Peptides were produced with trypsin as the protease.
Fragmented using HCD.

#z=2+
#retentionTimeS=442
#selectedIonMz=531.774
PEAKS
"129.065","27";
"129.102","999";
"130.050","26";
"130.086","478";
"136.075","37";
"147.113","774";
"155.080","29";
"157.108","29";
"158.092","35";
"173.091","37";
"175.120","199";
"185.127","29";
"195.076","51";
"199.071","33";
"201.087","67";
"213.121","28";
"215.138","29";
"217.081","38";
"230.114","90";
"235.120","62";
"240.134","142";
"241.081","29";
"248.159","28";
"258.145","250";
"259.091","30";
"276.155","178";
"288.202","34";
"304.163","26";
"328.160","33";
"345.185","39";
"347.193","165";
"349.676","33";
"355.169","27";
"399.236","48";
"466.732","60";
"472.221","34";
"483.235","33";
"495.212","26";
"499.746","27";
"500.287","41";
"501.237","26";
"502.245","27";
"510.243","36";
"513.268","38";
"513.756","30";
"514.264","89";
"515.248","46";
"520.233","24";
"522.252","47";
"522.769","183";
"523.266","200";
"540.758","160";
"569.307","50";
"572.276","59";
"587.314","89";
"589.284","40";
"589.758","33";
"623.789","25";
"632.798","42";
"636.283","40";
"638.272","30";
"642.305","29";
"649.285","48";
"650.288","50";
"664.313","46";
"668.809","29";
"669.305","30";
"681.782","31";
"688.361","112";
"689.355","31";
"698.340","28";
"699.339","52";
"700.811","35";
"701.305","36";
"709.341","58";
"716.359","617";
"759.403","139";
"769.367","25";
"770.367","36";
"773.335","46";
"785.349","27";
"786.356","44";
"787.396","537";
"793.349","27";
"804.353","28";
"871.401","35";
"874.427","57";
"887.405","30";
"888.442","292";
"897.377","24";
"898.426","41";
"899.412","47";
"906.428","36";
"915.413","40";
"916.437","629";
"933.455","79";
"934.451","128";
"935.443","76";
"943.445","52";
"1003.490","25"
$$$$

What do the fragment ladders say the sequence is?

The precursor's neutral mass is 1061.533 Da, given m/z 531.774 and charge 2+.

y series | from C-terminus | start H2O + H+ (19.018):
y1 147.113: +128.095 = K
y2 276.155: +129.042 = E
y3 347.193: +71.038 = A
y? 664.313: +317.120 = a mass that would fit M + W
y? 793.349: +129.036 = E
From the last y ion to the whole peptide (MH+): 269.19 = a mass that would fit L/I + R

b-ion ladder, read starting at the N-terminus, from a single proton (1.007):
b? 399.236: +398.229 = an unread stretch
b? 500.287: +101.051 = T
b? 587.314: +87.027 = S
b? 716.359: +129.045 = E
b? 787.396: +71.037 = A
b? 916.437: +129.041 = E
Subtract the last b ion from the whole peptide (MH+, less water): 128.09 = K

From these steps alone: {269.19}ETSEAEK.

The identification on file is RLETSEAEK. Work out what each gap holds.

269.19: RL, 269.185 by calculation
Calculated mass 1061.535 Da; observed 1061.533 Da.

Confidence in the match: 0.99
Peak annotations: y1 at 147.113, y2 at 276.155, y3 at 347.193, y6 at 664.313, y7 at 793.349, b3 at 399.236, b4 at 500.287, b5 at 587.314, b6 at 716.359, b7 at 787.396, b8 at 916.437, y1-H2O at 129.102, y1-NH3 at 130.086, y2-H2O at 258.145, b5-H2O at 569.307, b6-H2O at 698.340, b6-NH3 at 699.339, b6-H2O++ at 349.676, b7-NH3 at 770.367, b8-H2O at 898.426, b8-NH3 at 899.412, a6 at 688.361, a7 at 759.403, a8 at 888.442, precursor-H2O++ at 522.769, precursor-NH3++ at 523.266, internal-EA-CO at 173.091, internal-SE-H2O at 199.071, internal-EA at 201.087, internal-SE at 217.081